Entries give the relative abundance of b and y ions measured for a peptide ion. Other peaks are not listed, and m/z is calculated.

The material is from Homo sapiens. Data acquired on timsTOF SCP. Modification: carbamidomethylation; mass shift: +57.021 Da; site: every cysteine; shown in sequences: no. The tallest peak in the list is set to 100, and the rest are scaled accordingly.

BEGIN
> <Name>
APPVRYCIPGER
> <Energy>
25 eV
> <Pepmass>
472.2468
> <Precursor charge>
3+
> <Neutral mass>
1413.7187
m/z|Abund|ion
458.236|15.6|y4
521.319|31.6|b5
571.320|24.5|y5
575.295|25.5|y9++
623.822|100.0|y10++
672.348|24.1|y11++
731.350|16.5|y6
894.414|11.3|y7
END

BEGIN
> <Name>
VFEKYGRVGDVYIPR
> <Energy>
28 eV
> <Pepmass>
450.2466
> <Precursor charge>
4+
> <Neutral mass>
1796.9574
m/z|Abund|ion
247.144|60.9|b2
272.172|100.0|y2
385.256|40.0|y3
410.222|86.7|y7++
548.319|64.7|y4
576.296|57.1|b10++
625.830|75.2|b11++
647.849|44.8|y11++
667.345|20.9|b5
776.418|67.6|y13++
819.436|60.9|y7
918.504|52.4|y8
END

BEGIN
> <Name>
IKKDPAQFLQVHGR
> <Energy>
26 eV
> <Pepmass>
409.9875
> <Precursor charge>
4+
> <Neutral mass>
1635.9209
m/z|Abund|ion
355.209|85.4|y6++
369.199|42.7|y3
468.268|46.9|y4
485.308|63.5|b4
585.338|59.4|b10++
596.326|51.0|y5
634.331|100.0|y11++
653.398|46.9|b6
709.410|56.2|y6
781.457|74.0|b7
856.479|58.3|y7
984.537|63.5|y8
END

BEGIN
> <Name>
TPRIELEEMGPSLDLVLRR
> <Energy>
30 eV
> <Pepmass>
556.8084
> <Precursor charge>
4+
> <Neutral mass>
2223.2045
m/z|Abund|ion
299.171|59.0|b5++
328.732|74.4|y5++
386.245|49.6|y6++
468.293|19.7|b4
486.303|57.3|y8++
534.830|63.2|y9++
563.341|100.0|y10++
597.336|77.8|b5
656.457|33.3|y5
693.382|82.0|y12++
710.420|35.9|b6
757.903|35.0|y13++
968.505|41.9|b8
END

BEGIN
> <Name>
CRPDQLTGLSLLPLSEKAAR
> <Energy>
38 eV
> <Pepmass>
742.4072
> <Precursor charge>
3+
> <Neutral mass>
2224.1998
m/z|Abund|ion
317.139|30.8|b2
317.193|37.7|y3
329.142|61.6|b5++
331.185|45.2|y6++
385.684|58.2|b6++
387.727|60.3|y7++
436.208|45.9|b7++
436.253|58.9|y8++
445.288|16.4|y4
464.719|47.3|b8++
492.795|100.0|y9++
521.261|35.6|b9++
529.219|95.2|b4
564.777|85.6|b10++
574.331|40.4|y5
621.319|23.3|b11++
657.277|31.5|b5
661.363|41.1|y6
677.906|63.0|y13++
770.361|73.3|b6
774.447|33.6|y7
871.409|40.4|b7
871.500|88.4|y8
928.431|48.6|b8
984.584|25.3|y9
1041.515|13.0|b9
1128.547|36.3|b10
1184.700|21.9|y11
1241.631|23.3|b11
1297.784|38.4|y12
END

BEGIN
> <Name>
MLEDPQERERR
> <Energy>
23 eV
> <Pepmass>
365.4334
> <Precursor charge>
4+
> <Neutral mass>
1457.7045
m/z|Abund|ion
373.207|61.6|y5++
437.236|100.0|y6++
485.762|48.8|y7++
489.201|55.2|b4
543.276|99.2|y8++
607.797|67.2|y9++
END

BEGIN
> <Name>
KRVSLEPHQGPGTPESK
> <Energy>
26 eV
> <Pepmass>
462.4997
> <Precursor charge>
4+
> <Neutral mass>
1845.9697
m/z|Abund|ion
230.624|68.4|y4++
234.145|82.0|y2
281.148|56.8|y5++
285.203|40.3|b2
357.219|57.6|b6++
358.185|61.9|y7++
363.187|20.1|y3
386.695|43.2|y8++
405.745|44.6|b7++
460.240|100.0|y4
471.304|48.9|b4
474.275|58.3|b8++
519.254|34.5|y10++
538.304|60.4|b9++
561.288|59.0|y5
566.815|70.5|b10++
567.781|55.4|y11++
584.388|67.6|b5
615.341|35.3|b11++
618.309|83.4|y6
643.852|37.4|b12++
694.376|42.5|b13++
713.430|38.8|b6
715.362|41.7|y7
772.384|6.5|y8
810.483|26.6|b7
947.542|23.0|b8
END

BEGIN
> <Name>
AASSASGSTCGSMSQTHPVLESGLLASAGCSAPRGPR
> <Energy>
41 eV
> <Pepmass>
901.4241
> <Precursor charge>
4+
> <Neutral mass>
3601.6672
m/z|Abund|ion
317.146|35.7|b4
388.183|40.8|b5
475.215|54.1|b6
558.272|54.1|y11++
582.347|43.9|y5
619.268|27.5|b8
650.333|75.5|y13++
720.316|47.9|b9
880.346|69.4|b10
900.447|86.7|y8
1024.400|47.9|b12
1067.462|100.0|b22++
END

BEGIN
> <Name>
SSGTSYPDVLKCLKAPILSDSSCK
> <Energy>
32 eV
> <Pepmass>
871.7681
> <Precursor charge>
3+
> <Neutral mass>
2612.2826
m/z|Abund|ion
307.143|81.9|y2
333.140|55.2|b4
394.175|48.6|y3
420.173|60.9|b5
481.208|23.8|y4
583.236|82.9|b6
596.234|47.6|y5
683.266|43.8|y6
796.351|53.3|y7
860.460|100.0|y15++
967.508|52.4|y17++
1016.034|57.1|y18++
END

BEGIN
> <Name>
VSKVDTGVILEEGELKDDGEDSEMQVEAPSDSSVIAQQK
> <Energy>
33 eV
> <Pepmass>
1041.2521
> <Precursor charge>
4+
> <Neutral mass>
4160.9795
m/z|Abund|ion
275.171|33.8|y2
315.203|32.4|b3
403.230|62.2|y3
414.271|20.3|b4
474.267|45.0|y4
506.806|30.2|b10++
529.298|19.8|b5
571.327|8.6|b11++
580.301|100.0|y11++
587.351|36.0|y5
615.820|52.7|y12++
630.346|22.5|b6
680.341|25.7|y13++
686.420|27.0|y6
728.880|42.8|b14++
729.875|48.2|y14++
773.452|13.5|y7
785.422|21.2|b15++
786.436|40.1|b8
793.905|37.8|y15++
849.470|19.4|b16++
859.425|40.6|y16++
860.484|19.4|y8
899.520|19.4|b9
906.983|17.6|b17++
964.497|18.5|b18++
975.511|27.0|y9
1012.604|5.4|b10
1057.529|30.6|b20++
1062.543|20.7|y10
1159.595|27.9|y11
1223.079|12.6|b23++
1230.632|4.1|y12
1288.600|20.3|b24++
1327.710|4.1|b13
1359.675|10.4|y13
1402.163|23.9|b26++
END

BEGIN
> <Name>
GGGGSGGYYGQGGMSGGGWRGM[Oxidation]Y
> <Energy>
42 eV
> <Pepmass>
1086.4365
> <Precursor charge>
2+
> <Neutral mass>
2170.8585
m/z|Abund|ion
316.125|43.1|b5
542.239|65.4|y4
593.231|100.0|b8
728.318|22.9|y5
756.295|24.2|b9
785.340|13.7|y6
813.316|42.5|b10
842.361|19.0|y7
899.383|24.2|y8
941.375|13.7|b11
986.415|35.3|y9
998.396|45.1|b12
1231.498|15.0|y12
END

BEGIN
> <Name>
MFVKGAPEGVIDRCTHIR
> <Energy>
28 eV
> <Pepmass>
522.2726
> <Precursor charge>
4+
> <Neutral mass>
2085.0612
m/z|Abund|ion
279.116|45.7|b2
378.185|71.7|b3
421.724|100.0|y6++
425.262|53.3|y3
479.238|62.0|y7++
526.310|63.0|y4
585.314|98.9|y9++
613.825|9.8|y10++
634.338|38.0|b6
678.346|39.1|y11++
686.340|57.6|y5
726.872|21.7|y12++
790.902|72.8|y14++
854.949|67.4|y15++
860.433|32.6|b8
917.455|21.7|b9
END